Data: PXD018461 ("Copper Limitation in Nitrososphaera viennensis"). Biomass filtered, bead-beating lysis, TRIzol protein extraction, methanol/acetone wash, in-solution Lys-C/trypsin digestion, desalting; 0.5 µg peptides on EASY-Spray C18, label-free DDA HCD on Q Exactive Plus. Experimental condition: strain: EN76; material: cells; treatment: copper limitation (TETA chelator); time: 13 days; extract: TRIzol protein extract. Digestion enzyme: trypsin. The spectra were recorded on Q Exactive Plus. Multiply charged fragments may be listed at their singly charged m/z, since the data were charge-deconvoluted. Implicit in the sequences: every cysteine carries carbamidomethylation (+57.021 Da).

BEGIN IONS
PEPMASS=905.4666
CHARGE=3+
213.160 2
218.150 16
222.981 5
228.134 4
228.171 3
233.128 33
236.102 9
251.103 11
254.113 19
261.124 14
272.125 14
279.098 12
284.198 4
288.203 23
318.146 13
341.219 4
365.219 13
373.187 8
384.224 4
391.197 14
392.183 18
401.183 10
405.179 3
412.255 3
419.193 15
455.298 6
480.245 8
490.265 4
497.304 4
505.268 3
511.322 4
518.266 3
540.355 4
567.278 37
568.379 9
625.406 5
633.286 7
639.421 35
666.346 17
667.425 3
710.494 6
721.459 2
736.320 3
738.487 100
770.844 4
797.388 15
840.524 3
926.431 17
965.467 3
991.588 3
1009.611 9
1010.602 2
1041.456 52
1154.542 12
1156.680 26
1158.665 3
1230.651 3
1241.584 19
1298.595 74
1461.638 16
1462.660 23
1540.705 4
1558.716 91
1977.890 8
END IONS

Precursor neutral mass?
The value is 2713.378 Da, the product of (m/z − 1.00728) and 3.

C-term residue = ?
Lysine (K)

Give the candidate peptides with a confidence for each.
VKQVIAVPSSFPYGSLDEMVSDFAK
Estimated probability: 0.99

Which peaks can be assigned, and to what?
213.160 -> internal-VI; 218.150 -> y2; 228.134 -> internal-QV; 228.171 -> b2; 233.128 -> internal-PY-CO; 254.113 -> internal-PSS-H2O; 261.124 -> internal-PY; 272.125 -> internal-PSS; 284.198 -> internal-VIA; 318.146 -> internal-PYG; 341.219 -> internal-QVI; 365.219 -> y3; 405.179 -> internal-PYGS; 412.255 -> internal-QVIA; 419.193 -> internal-PSSF; 455.298 -> b4; 480.245 -> y4; 567.278 -> y5; 568.379 -> b5; 633.286 -> internal-PYGSLD; 639.421 -> b6; 666.346 -> y6; 710.494 -> a7; 721.459 -> b7-NH3; 738.487 -> b7; 797.388 -> y7; 926.431 -> y8; 991.588 -> b10-H2O; 1009.611 -> b10; 1041.456 -> y9; 1154.542 -> y10; 1156.680 -> b11; 1241.584 -> y11; 1298.595 -> y12; 1540.705 -> y14-H2O; 1558.716 -> y14